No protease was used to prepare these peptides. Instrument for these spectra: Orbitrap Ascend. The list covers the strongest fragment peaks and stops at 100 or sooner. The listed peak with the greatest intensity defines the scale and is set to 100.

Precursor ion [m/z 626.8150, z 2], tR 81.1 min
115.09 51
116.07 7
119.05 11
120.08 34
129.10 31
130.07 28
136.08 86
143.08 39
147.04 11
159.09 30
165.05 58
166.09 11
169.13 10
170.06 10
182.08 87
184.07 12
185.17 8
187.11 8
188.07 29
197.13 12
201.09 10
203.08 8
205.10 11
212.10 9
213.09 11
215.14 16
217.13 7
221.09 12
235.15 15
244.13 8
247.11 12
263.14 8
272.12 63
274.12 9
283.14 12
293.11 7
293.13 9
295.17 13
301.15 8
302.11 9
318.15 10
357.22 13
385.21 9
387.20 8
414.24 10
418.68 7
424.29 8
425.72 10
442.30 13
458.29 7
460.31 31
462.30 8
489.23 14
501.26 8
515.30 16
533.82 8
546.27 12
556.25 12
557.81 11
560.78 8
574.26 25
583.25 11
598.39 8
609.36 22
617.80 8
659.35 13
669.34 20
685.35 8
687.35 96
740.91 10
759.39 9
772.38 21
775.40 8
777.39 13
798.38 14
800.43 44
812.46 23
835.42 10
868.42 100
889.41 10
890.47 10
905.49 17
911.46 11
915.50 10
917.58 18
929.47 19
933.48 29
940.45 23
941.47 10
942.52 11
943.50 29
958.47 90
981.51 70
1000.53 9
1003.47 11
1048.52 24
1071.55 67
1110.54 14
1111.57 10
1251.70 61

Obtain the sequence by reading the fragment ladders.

The precursor at m/z 626.8150 with charge 2+ has a neutral mass of 1251.615 Da.

Series: y; read from: C-terminus; start: water plus a proton (19.018):
y1 182.08: +163.06 = Y
y2 295.17: +113.09 = L/I
y 868.42: +573.25 = a gap, not read here
y 981.51: +113.09 = L/I
y 1110.54: +129.03 = E
Difference between MH+ and the last y ion: 142.08 = perhaps A + A

b series read N-terminus first; origin at a proton (1.007):
b2 143.08: +142.07 = perhaps A + A
b3 272.12: +129.04 = E
b4 385.21: +113.09 = L/I
b 685.35: +300.14 = possibly H + Y, or N + W (order not shown)
b 772.38: +87.03 = S
b 958.47: +186.09 = W
b 1071.55: +113.08 = L/I
From the end of the b ladder to the whole peptide (MH+, less water): 163.06 = Y

From these steps alone: <gap 142.07>EL<gap 300.14>SWLY. Read L as L or I.

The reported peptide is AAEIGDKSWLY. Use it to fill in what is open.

142.07 = AA (calculated 142.074)
300.14 = GDK (calculated 300.143)
The peptide's calculated mass is 1251.614 Da.

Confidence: 0.99
Assignments:
182.08	y1
295.17	y2
868.42	y7
981.51	y8
1110.54	y9
143.08	b2
272.12	b3
385.21	b4
685.35	b7
772.38	b8
958.47	b9
1071.55	b10
940.45	b9-H2O
115.09	a2
244.13	a3
357.22	a4
301.15	GDK internal
387.20	SWL internal
414.24	IGDK internal
515.30	KSWL internal
136.08	imm(Y)
159.09	imm(W)